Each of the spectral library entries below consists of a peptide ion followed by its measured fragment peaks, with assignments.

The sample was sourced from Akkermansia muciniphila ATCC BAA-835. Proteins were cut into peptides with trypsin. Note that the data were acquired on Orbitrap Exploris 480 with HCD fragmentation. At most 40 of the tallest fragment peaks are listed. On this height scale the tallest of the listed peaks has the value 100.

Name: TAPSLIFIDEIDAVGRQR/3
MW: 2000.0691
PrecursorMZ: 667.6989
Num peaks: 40
101.071 6 imm(Q)
101.726 3
120.081 4 imm(F)
129.102 10 int. VG-CO
145.097 37 a2
157.097 11 int. VG
157.133 5
167.081 11 int. PS-H2O
173.092 16 b2
175.119 5 y1
185.092 21 int. PS
199.181 3
233.165 3
280.165 21 int. PSL-H2O
298.176 26 int. PSL
343.706 13 y6++
383.265 10
411.260 9 int. PSLI
457.761 3 y8++
499.272 3 y4-NH3
522.283 20 y9++
558.330 3 int. PSLIF
579.796 13 y10++
610.335 27 y16+++
610.669 33 y16+++ 13C
636.338 26 y11++
686.407 18 y6
709.872 100 y12++
766.415 64 y13++
784.413 4 y7-NH3
822.957 45 y14++
857.473 5 y15-H2O++
866.475 65 y15++
867.960 4
871.466 7
906.489 6 y16-NH3++
915.001 73 y16++
1043.550 3 y9
1141.560 3 y10-NH3
1143.592 3
Estimated confidence: 99%

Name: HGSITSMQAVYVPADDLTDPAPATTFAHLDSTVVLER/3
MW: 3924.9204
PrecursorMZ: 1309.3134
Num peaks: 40
175.119 9 y1
195.088 9 b2
395.203 8 b4
399.151 10 int. PADD
417.248 7 y3
516.316 7 y4
710.298 7
714.325 8 b7
728.310 30
803.464 14 y7
842.382 14 b8
878.967 41 y16++
879.467 54 y16++ 13C
896.402 11
913.420 19 b9
918.490 11 y8
963.010 73 y18++
963.511 100 y18++ 13C
1012.489 37 b10
1020.522 7 y19++
1031.574 12 y9
1128.094 10
1168.632 15 y10
1175.552 27 b11
1185.600 8
1239.666 10 y11
1274.619 63 b12
1303.642 16 precursor-NH3+++
1326.669 25 y25++
1327.164 68 y25++ 13C
1376.700 14
1457.733 8 y27++
1458.230 18 y27++ 13C
1507.768 8
1543.284 7
1756.926 9 y16
1757.917 11 y16 13C
1925.010 7 y18
1926.014 9 y18 13C
2002.934 8
Estimated confidence: 99%

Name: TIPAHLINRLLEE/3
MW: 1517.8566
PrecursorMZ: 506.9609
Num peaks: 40
101.071 9
110.071 20 imm(H)
138.066 2
141.102 3
142.122 5
143.117 4
148.060 4 y1
187.144 100 a2
209.103 4 int. AH
215.139 12 b2
223.155 4 int. HL-CO
251.150 5 int. HL
259.092 5 y2-H2O
306.156 14 int. PAH
350.182 4
391.244 3
401.738 4
419.239 7 int. IPAH
430.777 3
444.282 3
458.280 7
495.298 4
514.822 7
532.323 3 int. PAHLI
568.824 24 y9++
573.818 2
579.343 9
604.342 5 y10++
609.336 5
643.860 3 y11-H2O++
644.361 4 y11-NH3++
652.869 25 y11++
659.374 2 y5
773.414 11 y6
852.534 2
886.499 28 y7
999.583 27 y8
1028.638 3
1136.642 5 y9
1207.687 2 y10
Estimated confidence: 99%